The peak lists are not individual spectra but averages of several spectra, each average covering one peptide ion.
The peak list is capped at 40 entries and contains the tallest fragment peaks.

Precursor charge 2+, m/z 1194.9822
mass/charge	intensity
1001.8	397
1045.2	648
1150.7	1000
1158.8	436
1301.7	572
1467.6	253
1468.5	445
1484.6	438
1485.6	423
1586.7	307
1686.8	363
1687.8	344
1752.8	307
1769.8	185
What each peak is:
y10: 1301.7
b15: 1752.8
y18-98^2+: 1045.2
Sequence: TTS[Phospho]DVTTTNSYEKDENMMNK - 25% or TTSDVTTTNS[Phospho]YEKDENMMNK - 10% or TTSDVT[Phospho]TTNSYEKDENMMNK - 5% or TT[Phospho]SDVTTTNSYEKDENMMNK - 5%
Same sequence; the site is what is uncertain.

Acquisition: This one is from Plasmodium falciparum. Fragmented using CID. MS2 resolution: low (0.5 m/z tolerance).